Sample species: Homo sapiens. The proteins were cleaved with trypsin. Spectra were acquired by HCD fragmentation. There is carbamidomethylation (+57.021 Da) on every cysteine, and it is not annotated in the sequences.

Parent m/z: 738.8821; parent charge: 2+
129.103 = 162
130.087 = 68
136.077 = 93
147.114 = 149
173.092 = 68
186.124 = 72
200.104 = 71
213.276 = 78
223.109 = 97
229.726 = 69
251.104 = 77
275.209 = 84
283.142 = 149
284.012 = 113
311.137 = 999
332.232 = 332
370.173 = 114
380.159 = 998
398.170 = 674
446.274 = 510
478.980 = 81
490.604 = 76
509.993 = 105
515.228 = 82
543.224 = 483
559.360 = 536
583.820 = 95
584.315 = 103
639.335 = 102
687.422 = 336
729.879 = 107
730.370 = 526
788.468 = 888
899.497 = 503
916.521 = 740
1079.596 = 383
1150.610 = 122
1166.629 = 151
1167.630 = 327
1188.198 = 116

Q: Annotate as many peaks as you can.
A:
| m/z | ion |
|---|---|
| 147.114 | y1 +K |
| 275.209 | y2 +K |
| 332.232 | y3 +G |
| 446.274 | y4 +N |
| 559.360 | y5 +L |
| 687.422 | y6 +Q |
| 788.468 | y7 +T |
| 916.521 | y8 +Q |
| 1079.596 | y9 +Y |
| 1166.629 | y10 +S |
| 583.820 | y10 2+ |
| 311.137 | b3 +(pyro)-QAQ |
| 398.170 | b4 +S |
| 129.103 | y1-H2O |
| 130.087 | y1-NH3 |
| 899.497 | y8-NH3 |
| 639.335 | y11-NH3 2+ |
| 380.159 | b4-H2O |
| 543.224 | b5-H2O |
| 283.142 | a3 |
| 370.173 | a4 |
| 729.879 | p-H2O 2+ |
| 730.370 | p-NH3 2+ |
| 186.124 | internal-GK |
| 200.104 | internal-AQ |
| 223.109 | internal-SY-CO |
| 251.104 | internal-SY |
| 136.077 | Imm-Y |

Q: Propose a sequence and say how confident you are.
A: (pyro)-QAQSYQTQLNGKK (99%)

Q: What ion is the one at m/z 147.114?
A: It is y1 at m/z 147.114: the last residue (K), charge 1+.

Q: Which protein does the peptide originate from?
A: Deuterosome assembly protein 1 (DEUP1, Q05D60), residues 184 to 196.